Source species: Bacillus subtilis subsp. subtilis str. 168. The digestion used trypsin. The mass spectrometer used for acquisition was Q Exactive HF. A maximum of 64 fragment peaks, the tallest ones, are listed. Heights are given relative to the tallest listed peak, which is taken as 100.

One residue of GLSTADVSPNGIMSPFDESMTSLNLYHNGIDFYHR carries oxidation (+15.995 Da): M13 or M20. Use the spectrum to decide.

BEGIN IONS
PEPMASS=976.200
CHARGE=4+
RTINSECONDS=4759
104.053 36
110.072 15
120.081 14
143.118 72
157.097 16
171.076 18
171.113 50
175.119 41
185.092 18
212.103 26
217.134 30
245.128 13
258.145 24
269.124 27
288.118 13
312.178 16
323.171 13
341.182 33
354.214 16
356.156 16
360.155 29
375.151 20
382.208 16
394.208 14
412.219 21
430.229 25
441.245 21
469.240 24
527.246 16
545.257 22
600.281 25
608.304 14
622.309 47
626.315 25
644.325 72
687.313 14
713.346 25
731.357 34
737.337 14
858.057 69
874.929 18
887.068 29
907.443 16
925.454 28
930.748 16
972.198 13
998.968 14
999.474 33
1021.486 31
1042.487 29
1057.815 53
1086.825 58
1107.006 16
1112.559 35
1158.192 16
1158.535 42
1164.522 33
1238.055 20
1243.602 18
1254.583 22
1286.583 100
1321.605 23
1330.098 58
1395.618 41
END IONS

The modified site is M20, giving GLSTADVSPNGIMSPFDESM[+15.9949]TSLNLYHNGIDFYHR. M20 fits y(21)+++ at 858.057, y(21)++ at 1286.583 and y(22)++ at 1330.098; the alternative, M13, fails to.

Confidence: high
Peaks accounted for: 1286.583 -> y(21)++, 143.118 -> a(2), 644.325 -> b(7), 858.057 -> y(21)+++, 1086.825 -> y(28)+++, 1330.098 -> y(22)++, 1057.815 -> y(27)+++, 171.113 -> b(2), 622.309 -> y(4), 1158.535 -> y(9), 1395.618 -> y(23)++, 175.119 -> y(1), 104.053 -> M immonium, 1112.559 -> b(12), 731.357 -> b(8), 999.474 -> b(11), 1164.522 -> y(19)++, 341.182 -> b(4)-H2O, 1021.486 -> y(8), 217.134 -> internal-PF-CO, 1042.487 -> y(17)++, 360.155 -> internal-PFD, 887.068 -> y(22)+++, 925.454 -> y(15)++, 269.124 -> internal-PNG, 212.103 -> internal-PN, 626.315 -> b(7)-H2O, 430.229 -> b(5), 600.281 -> internal-PNGIMS, 713.346 -> b(8)-H2O, 258.145 -> b(3), 1321.605 -> y(10), 545.257 -> b(6), 1254.583 -> y(21)-CH4SO++, 412.219 -> b(5)-H2O, 375.151 -> internal-STAD, 1238.055 -> y(20)++, 1243.602 -> b(13), 874.929 -> y(14)++, 185.092 -> internal-SP, 382.208 -> internal-PNGI, 312.178 -> y(2), 157.097 -> internal-SP-CO, 1158.192 -> y(30)+++, 527.246 -> b(6)-H2O, 907.443 -> y(7), 930.748 -> y(23)+++, 356.156 -> internal-SPNG, 1107.006 -> y(18)++, 110.072 -> H immonium, 120.081 -> F immonium, 737.337 -> y(5), 998.968 -> y(16)++, 288.118 -> internal-TAD, 245.128 -> internal-PF